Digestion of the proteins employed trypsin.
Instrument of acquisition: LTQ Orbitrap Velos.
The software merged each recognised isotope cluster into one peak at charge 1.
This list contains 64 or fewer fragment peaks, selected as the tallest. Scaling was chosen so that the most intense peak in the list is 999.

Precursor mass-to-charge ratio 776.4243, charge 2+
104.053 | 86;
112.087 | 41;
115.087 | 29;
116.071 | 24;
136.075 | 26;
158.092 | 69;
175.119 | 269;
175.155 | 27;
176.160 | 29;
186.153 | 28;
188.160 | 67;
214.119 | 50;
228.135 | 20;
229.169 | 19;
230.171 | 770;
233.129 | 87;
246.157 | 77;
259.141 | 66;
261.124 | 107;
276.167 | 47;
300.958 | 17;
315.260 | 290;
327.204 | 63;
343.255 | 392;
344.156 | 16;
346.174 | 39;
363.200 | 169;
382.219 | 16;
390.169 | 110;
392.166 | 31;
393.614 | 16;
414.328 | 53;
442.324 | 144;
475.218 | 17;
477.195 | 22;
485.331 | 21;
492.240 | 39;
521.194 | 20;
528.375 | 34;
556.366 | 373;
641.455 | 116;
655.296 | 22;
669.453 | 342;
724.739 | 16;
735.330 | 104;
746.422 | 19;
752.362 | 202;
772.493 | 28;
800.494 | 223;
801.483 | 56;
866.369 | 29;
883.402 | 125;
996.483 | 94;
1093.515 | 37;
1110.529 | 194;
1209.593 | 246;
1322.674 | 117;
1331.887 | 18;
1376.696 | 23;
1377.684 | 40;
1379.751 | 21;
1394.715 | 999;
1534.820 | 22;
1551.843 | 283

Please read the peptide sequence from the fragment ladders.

The neutral mass is 1550.834 Da for the 2+ precursor at m/z 776.4243.

The y-ion series, read from the C-terminus, with a start of 19.018 (water plus a proton):
y1 175.119: +156.101 = R
y2 276.167: +101.048 = T
y3 363.200: +87.033 = S
y4 492.240: +129.040 = E
y6 752.362: +260.122 = a gap that could be L/I + M(+15.99), or P + Y
y7 883.402: +131.040 = M
y8 996.483: +113.081 = L/I
y9 1110.529: +114.046 = N
y10 1209.593: +99.064 = V
Final y -> MH+: 342.25 = L/I with the terminal +229.16

We read the b series from the N-terminus, starting from a proton (1.007):
b1 343.255: +342.248 = L/I with the terminal +229.16
b2 442.324: +99.069 = V
b3 556.366: +114.042 = N
b4 669.453: +113.087 = L/I
b5 800.494: +131.041 = M

What the steps support is (+229.16)-LVNLM[260.122 Da]ESTR; they leave the rest open. Each L may be isoleucine.

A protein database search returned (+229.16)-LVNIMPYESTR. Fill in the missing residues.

260.122 = PY (calculated 260.116)
The whole peptide comes to 1550.833 Da, against 1550.834 measured.

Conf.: very high
Ion assignments:
230.171 → intact tag
343.255 → b1
556.366 → b3
669.453 → b4
315.260 → a1
1551.843 → parent
175.119 → y1
1209.593 → y10
800.494 → b5
752.362 → y6
1110.529 → y9
363.200 → y3
442.324 → b2
883.402 → y7
641.455 → a4
390.169 → int(PYE)
261.124 → int(PY)
735.330 → y6-NH3
996.483 → y8
233.129 → int(PY-CO)
104.053 → M immonium
158.092 → y1-NH3
259.141 → y2-NH3
327.204 → int(VNI)
414.328 → a2
214.119 → int(VN)
276.167 → y2
112.087 → R-NH3 immonium
492.240 → y4
346.174 → y3-NH3
528.375 → a3
392.166 → int(MPY)
866.369 → y7-NH3
772.493 → a5
136.075 → Y immonium
228.135 → int(NI)
475.218 → y4-NH3